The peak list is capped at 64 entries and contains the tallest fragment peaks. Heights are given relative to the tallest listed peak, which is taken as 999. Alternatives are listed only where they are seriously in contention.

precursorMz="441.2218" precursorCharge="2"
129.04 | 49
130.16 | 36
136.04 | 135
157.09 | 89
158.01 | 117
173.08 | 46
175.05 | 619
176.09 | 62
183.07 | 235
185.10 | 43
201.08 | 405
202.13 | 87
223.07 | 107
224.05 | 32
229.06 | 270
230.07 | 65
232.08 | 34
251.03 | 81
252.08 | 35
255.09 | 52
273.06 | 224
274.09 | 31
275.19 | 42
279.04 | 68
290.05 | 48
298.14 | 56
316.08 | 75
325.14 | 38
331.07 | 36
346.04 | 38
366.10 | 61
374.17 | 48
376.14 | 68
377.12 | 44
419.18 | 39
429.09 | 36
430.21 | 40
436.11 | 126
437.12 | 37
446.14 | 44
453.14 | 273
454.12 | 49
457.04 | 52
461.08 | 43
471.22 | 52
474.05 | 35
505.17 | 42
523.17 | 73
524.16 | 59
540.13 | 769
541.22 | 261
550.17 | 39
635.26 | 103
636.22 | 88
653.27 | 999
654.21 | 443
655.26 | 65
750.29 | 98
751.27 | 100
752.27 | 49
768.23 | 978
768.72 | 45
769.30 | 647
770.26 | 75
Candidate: IDLSYDR
Certainty: 99%
Share of listed intensity explained: 68%
Bonds covered: 6 of 6
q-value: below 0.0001
Residues the ladder does not order: none
Interpreted peaks: 136.04 [imm. Y] | 157.09 [y1-18] | 158.01 [y1-17] | 175.05 [y1] | 201.08 [a2] | 229.06 [b2] | 273.06 [y2-17] | 290.05 [y2] | 429.09 [b4] | 436.11 [y3-17] | 437.12 [y3-17 isotope] | 453.14 [y3] | 454.12 [y3 isotope] | 523.17 [y4-17] | 540.13 [y4] | 541.22 [y4 isotope] | 635.26 [y5-18] | 653.27 [y5] | 654.21 [y5 isotope] | 750.29 [y6-18] | 751.27 [y6-17] | 752.27 [y6-17 isotope] | 768.23 [y6]

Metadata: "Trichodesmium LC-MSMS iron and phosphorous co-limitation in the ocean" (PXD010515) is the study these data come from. Organism(s): Trichodesmium erythraeum IMS101. Recorded for this sample: strain: IMS101. The protease used was trypsin. The data come from Orbitrap Fusion. MS2 resolution: low (0.5 m/z tolerance).